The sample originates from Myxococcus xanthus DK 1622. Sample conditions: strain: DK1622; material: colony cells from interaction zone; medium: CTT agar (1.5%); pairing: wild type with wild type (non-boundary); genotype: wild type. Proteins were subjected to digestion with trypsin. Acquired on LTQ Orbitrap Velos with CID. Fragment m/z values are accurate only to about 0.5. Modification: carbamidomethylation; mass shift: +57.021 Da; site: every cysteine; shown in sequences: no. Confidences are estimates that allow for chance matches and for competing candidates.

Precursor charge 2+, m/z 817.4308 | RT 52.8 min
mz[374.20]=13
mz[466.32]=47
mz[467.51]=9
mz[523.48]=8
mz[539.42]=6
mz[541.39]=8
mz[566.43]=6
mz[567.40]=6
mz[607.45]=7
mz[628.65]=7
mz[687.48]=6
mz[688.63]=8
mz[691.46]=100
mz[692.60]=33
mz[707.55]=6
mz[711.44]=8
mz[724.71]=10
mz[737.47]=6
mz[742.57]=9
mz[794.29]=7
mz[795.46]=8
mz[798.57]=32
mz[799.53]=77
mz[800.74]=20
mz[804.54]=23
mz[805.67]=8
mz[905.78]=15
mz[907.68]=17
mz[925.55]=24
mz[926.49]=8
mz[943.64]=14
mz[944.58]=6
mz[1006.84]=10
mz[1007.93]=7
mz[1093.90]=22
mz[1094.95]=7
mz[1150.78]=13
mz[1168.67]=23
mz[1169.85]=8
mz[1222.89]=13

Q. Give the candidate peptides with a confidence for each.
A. PSVQESTTLPQPPPR (confidence 0.99)

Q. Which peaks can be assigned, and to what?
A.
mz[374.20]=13 ?
mz[466.32]=47 y4
mz[467.51]=9 y4 13C
mz[523.48]=8 b5-H2O
mz[539.42]=6 ?
mz[541.39]=8 b5
mz[566.43]=6 ?
mz[567.40]=6 ?
mz[607.45]=7 ?
mz[628.65]=7 b6
mz[687.48]=6 ?
mz[688.63]=8 ?
mz[691.46]=100 y6
mz[692.60]=33 y6 13C
mz[707.55]=6 ?
mz[711.44]=8 b7-H2O
mz[724.71]=10 ?
mz[737.47]=6 ?
mz[742.57]=9 ?
mz[794.29]=7 ?
mz[795.46]=8 ?
mz[798.57]=32 ?
mz[799.53]=77 ?
mz[800.74]=20 ?
mz[804.54]=23 y7
mz[805.67]=8 y7 13C
mz[905.78]=15 y8
mz[907.68]=17 ?
mz[925.55]=24 b9-H2O
mz[926.49]=8 b9-H2O 13C
mz[943.64]=14 b9
mz[944.58]=6 b9 13C
mz[1006.84]=10 y9
mz[1007.93]=7 y9 13C
mz[1093.90]=22 y10
mz[1094.95]=7 y10 13C
mz[1150.78]=13 b11-H2O
mz[1168.67]=23 b11
mz[1169.85]=8 b11 13C
mz[1222.89]=13 y11